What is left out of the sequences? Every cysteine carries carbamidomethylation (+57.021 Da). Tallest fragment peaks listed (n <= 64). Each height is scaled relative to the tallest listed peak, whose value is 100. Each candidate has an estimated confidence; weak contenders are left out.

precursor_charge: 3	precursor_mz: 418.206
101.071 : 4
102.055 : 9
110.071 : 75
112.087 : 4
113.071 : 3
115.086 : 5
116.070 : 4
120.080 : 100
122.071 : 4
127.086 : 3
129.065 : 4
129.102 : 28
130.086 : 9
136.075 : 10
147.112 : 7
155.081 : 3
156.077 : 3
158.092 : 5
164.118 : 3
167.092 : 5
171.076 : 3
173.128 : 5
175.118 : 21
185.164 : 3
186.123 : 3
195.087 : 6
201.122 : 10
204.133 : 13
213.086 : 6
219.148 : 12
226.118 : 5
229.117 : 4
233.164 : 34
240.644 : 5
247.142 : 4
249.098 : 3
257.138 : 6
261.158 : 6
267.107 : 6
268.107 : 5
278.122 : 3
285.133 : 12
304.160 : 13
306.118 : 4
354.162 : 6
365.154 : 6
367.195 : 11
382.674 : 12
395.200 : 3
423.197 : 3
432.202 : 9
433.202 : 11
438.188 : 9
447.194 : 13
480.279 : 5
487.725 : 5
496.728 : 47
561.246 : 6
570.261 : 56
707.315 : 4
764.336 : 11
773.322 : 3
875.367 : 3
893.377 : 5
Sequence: LFVEGHHEER
P(correct): 99%
Modifications: none
Elemental formula: C55H81N17O17
Theoretical neutral mass: 1251.5996 Da
Precursor neutral mass: 1251.596 Da
Order not shown by the fragments: L1-F2
Annotation: immonium E (102.06), immonium H (110.07), immonium R-NH3 (112.09), immonium F (120.08), y1-NH3 (158.09), internal GH-CO (167.09), y1 (175.12), internal GH (195.09), internal VE-CO (201.12), internal FV-CO (219.15), internal VE (229.12), a2 (233.16), internal FV (247.14), internal HE-H2O (249.10), b2 (261.16), internal HE (267.11), y2 (304.16), y5 2+ (354.16), y6 2+ (382.67), internal VEGH (423.20), y3 (433.20), y7-H2O 2+ (438.19), y7 2+ (447.19), y8-H2O 2+ (487.73), y8 2+ (496.73), y4 (570.26), y5 (707.32), y6 (764.34), y7-H2O (875.37), y7 (893.38)

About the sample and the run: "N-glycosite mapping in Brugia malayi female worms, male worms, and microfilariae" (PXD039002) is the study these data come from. Organism of origin: Brugia malayi. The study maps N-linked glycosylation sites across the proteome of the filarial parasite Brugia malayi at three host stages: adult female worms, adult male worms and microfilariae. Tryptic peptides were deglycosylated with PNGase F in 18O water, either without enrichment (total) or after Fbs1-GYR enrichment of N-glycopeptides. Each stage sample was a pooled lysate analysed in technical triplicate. The digesting enzyme was trypsin. The mass spectrometer used for acquisition was Q Exactive.